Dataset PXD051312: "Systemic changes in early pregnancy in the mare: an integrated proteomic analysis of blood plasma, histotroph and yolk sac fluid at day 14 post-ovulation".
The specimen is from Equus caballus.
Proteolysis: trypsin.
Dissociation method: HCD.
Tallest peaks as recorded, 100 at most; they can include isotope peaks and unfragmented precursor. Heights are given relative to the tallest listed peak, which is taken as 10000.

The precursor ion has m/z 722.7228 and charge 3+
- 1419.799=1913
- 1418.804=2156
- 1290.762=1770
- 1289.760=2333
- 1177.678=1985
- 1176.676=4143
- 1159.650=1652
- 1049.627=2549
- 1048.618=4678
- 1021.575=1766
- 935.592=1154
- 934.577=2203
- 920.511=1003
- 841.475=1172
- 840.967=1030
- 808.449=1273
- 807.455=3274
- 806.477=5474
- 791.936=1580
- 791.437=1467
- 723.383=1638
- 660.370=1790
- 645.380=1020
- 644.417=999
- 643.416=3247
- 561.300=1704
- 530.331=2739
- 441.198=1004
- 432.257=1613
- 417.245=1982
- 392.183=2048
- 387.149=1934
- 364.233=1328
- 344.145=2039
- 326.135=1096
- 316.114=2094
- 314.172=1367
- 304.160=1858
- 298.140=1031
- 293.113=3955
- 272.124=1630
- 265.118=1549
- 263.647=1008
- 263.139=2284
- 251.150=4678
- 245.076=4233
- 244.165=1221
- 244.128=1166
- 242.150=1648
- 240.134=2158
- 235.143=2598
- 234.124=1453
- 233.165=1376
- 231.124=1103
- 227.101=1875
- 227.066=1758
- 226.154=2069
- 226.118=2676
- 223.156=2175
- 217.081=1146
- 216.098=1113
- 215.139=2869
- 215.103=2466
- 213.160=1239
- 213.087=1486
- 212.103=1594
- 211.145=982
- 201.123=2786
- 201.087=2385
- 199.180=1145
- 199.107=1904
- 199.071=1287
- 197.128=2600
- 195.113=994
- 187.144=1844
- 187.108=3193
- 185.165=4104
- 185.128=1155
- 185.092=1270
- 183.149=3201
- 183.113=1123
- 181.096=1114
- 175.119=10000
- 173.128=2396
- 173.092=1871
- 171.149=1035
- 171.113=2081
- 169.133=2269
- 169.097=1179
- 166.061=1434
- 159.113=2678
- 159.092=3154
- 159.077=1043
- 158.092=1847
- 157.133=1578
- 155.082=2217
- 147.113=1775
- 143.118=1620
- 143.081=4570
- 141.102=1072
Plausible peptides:
  AAEDVVYELQNKYLLLER | confident, 99%
Formula: C98H156N24O31
Theoretical neutral mass: 2165.1368 Da
Matched intensity: 38%
Source protein: Envoplakin (EVPL, F6PPS7)
Location: 1356-1373
Taxon: Equus caballus
Precursor neutral mass: 2165.147 Da
Labelled peaks: b2 at 143.081 | y1-NH3 at 158.092 | y1 at 175.119 | a3 at 244.128 | b3 at 272.124 | y2 at 304.160 | int DVV at 314.172 | int AED at 316.114 | int EDV-H2O at 326.135 | int EDV at 344.145 | b4 at 387.149 | int VYE at 392.183 | y3 at 417.245 | y4 at 530.331 | y5 at 643.416 | y5 M+1 at 644.417 | y10^2+ at 645.380 | y12^2+ at 791.437 | y12^2+ M+1 at 791.936 | y6 at 806.477 | y13^2+ at 840.967 | y13^2+ M+1 at 841.475 | y7 at 934.577 | y8 at 1048.618 | y8 M+1 at 1049.627 | y9-NH3 at 1159.650 | y9 at 1176.676 | y9 M+1 at 1177.678 | y10 at 1289.760 | y10 M+1 at 1290.762 | y11 at 1418.804 | y11 M+1 at 1419.799